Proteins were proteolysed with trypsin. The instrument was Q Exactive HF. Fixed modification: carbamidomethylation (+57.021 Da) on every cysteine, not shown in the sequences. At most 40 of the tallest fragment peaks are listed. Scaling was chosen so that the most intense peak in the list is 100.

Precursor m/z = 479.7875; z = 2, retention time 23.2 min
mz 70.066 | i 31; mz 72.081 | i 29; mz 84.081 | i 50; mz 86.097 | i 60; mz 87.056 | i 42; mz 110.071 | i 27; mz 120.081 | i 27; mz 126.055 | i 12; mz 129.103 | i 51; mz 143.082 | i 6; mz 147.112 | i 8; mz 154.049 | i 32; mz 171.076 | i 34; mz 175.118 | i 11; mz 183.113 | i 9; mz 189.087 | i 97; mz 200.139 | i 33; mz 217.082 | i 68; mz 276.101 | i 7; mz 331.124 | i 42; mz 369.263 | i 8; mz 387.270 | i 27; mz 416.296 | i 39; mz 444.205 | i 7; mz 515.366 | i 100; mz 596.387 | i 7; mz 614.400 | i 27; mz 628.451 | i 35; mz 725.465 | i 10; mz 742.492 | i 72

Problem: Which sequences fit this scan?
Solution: SENIVLRK
Probability correct: 99%
Competing matches: nothing close

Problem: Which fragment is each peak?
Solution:
mz,ion
72.081,imm. V
84.081,imm. K-NH3
86.097,imm. L/I
87.056,imm. N
129.103,y1-H2O
147.112,y1
189.087,a2
217.082,b2
331.124,b3
369.263,int. VLR
416.296,y3
444.205,b4
515.366,y4
628.451,y5
725.465,y6-NH3
742.492,y6

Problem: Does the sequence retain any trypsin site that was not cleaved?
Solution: 1: after R7.